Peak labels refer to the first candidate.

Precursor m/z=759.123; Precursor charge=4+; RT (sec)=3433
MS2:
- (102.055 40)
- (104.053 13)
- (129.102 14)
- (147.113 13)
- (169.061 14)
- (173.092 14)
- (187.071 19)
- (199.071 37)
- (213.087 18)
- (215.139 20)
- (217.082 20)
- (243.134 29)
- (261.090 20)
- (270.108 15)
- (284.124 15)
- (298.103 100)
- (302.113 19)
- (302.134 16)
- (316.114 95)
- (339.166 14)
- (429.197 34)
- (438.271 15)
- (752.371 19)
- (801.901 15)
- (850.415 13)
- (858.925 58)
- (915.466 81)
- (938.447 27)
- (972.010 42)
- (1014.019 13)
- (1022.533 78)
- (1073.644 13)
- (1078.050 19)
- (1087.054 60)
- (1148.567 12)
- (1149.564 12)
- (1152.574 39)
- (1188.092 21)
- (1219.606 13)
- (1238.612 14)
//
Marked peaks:
y1 +K: 147.113
y3 +KY: 438.271
y10: 1148.567
y11 +A: 1219.606
y13²⁺ +FH: 752.371
y14²⁺ +V: 801.901
y15²⁺ +N: 858.925
y16²⁺ +I: 915.466
y17²⁺ +L: 972.010
y18²⁺ +T: 1022.533
y19²⁺ +E: 1087.054
y20²⁺ +M: 1152.574
y21²⁺ +A: 1188.092
y22²⁺ +T: 1238.612
b2 +(+42.01)-GS: 187.071
b3 +E: 316.114
b4 +L: 429.197
y1-H2O: 129.102
y18-NH3²⁺: 1014.019
y19-H2O²⁺: 1078.050
b2-H2O: 169.061
b3-H2O: 298.103
internal TA: 173.092
internal SE-H2O: 199.071
internal TL: 215.139
internal SE: 217.082
internal EL: 243.134
internal ME: 261.090
internal ETA-H2O: 284.124
internal ETA: 302.134
E immonium: 102.055
M immonium: 104.053
y10+i: 1149.564
Suggested sequence: (+42.01)-GSELETAMETLINVFHAHSGKEGDKYK
Confidence: very high
Not ruled out: none
Elemental formula: C132H205N35O45S
Theoretical neutral mass: 3032.4550 Da
Explained intensity: 90%
Bond coverage: 17 of 26
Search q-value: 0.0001
From protein: Protein S100-A1 (S100A1, P23297)
Taxon: Homo sapiens

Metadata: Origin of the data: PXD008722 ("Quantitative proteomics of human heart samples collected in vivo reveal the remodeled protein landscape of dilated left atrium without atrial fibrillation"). The material is from Homo sapiens. Sample conditions: material: right atrium biopsy; clinical group: mitral valve regurgitation; fraction: 7. Protease used: trypsin. How were the spectra acquired? On Q Exactive, using HCD.